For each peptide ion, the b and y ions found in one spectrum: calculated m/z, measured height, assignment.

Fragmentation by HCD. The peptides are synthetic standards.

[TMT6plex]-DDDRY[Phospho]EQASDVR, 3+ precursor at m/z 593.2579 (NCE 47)
175.119, 460 y1
274.187, 999 y2
345.197, 80 b1
366.180, 40 b4++
389.214, 10 y3
460.224, 140 b2
476.246, 20 y4
487.695, 10 b5++
547.283, 30 y5
552.216, 40 b6++
575.251, 120 b3
602.261, 20 y9++
616.245, 40 b7++
675.342, 20 y6

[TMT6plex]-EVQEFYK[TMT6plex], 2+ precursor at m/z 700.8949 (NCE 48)
359.213, 999 b1
376.276, 280 y1
458.281, 360 b2
539.339, 180 y2
586.340, 330 b3
686.407, 90 y3
715.382, 270 b4
815.450, 40 y4
862.451, 40 b5
943.509, 20 y5
1042.577, 30 y6

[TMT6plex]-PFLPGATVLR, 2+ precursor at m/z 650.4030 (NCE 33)
175.119, 809 y1
288.203, 110 y2
327.223, 20 b1
387.271, 30 y3
474.291, 470 b2
488.319, 30 y4
587.375, 999 b3
616.378, 50 y6
713.430, 989 y7
741.450, 40 b5
812.487, 100 b6
826.515, 160 y8
913.534, 170 b7
973.583, 110 y9
1012.603, 180 b8
1125.687, 160 b9

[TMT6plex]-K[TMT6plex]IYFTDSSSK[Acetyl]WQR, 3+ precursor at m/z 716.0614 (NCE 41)
175.119, 999 y1
294.218, 919 b1++
303.178, 140 y2
350.760, 659 b2++
432.291, 669 b3++
489.257, 180 y3
505.826, 190 b4++
556.349, 100 b5++
587.428, 350 b1
613.863, 500 b6++
657.379, 140 b7++
659.362, 90 y4
700.512, 130 b2
700.895, 90 b8++
744.411, 70 b9++
746.394, 110 y5
833.426, 150 y6
863.576, 70 b3
920.458, 559 y7
1035.485, 120 y8
1136.533, 130 y9
1226.719, 50 b6
1283.601, 50 y10
1446.665, 80 y11

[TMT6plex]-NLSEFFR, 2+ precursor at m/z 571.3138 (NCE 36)
175.119, 609 y1
322.187, 70 y2
344.213, 300 b1
457.297, 210 b2
469.256, 340 y3
544.329, 210 b3
598.298, 50 y4
673.372, 999 b4
685.330, 160 y5
798.414, 180 y6
820.440, 649 b5
967.509, 200 b6

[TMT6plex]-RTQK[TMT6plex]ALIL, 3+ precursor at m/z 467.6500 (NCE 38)
132.102, 354 y1
193.639, 104 b1++
244.163, 42 b2++
245.186, 354 y2
308.192, 42 b3++
429.307, 62 y4
486.821, 479 b4++
487.319, 416 b2
508.339, 416 y7++
522.340, 874 b5++
578.882, 999 b6++
615.378, 187 b3
635.424, 104 b7++

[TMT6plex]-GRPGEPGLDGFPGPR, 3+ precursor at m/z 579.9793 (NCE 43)
175.119, 460 y1
213.627, 60 y4++
222.150, 130 b2++
270.676, 10 b3++
272.172, 120 y2
287.161, 20 y5++
299.187, 100 b4++
329.193, 100 y3
363.708, 360 b5++
412.235, 60 b6++
440.746, 170 b7++
443.293, 60 b2
497.288, 90 b8++
506.764, 30 y10++
554.801, 739 b9++
571.285, 30 y11++
573.314, 70 y5
583.312, 609 b10++
597.367, 30 b4
630.336, 999 y6
648.323, 20 y13++
656.846, 150 b11++
705.372, 30 b12++
726.410, 70 b5
733.883, 40 b13++
745.363, 240 y7
782.409, 30 b14++
858.447, 60 y8
880.484, 60 b7
915.468, 190 y9
1012.521, 270 y10
1108.595, 60 b9
1141.564, 10 y11
1165.616, 80 b10
1198.585, 20 y12
1295.638, 70 y13
1312.685, 20 b11

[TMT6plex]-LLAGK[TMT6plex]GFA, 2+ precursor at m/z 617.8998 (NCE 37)
343.254, 999 b1
456.338, 629 b2
471.331, 240 b5++
499.842, 240 b6++
527.375, 340 b3
573.376, 290 b7++
584.397, 100 b4
651.403, 100 y4
708.424, 450 y5
779.461, 569 y6
892.545, 609 y7

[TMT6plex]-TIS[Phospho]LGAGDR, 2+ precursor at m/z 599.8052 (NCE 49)
175.119, 999 y1
290.146, 50 y2
331.218, 400 b1
347.167, 50 y3
418.204, 50 y4
444.302, 120 b2
475.226, 90 y5
588.310, 60 y6

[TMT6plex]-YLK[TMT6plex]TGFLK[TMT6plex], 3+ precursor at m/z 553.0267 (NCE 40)
376.276, 999 y1
393.234, 847 b1
432.291, 135 b3++
482.815, 85 b4++
489.360, 508 y2
506.318, 491 b2
511.326, 305 b5++
576.381, 237 y6++
584.860, 423 b6++
632.923, 322 y7++
636.428, 203 y3
641.402, 135 b7++
693.450, 610 y4
794.497, 694 y5
863.576, 68 b3
1021.645, 102 b5
1168.713, 68 b6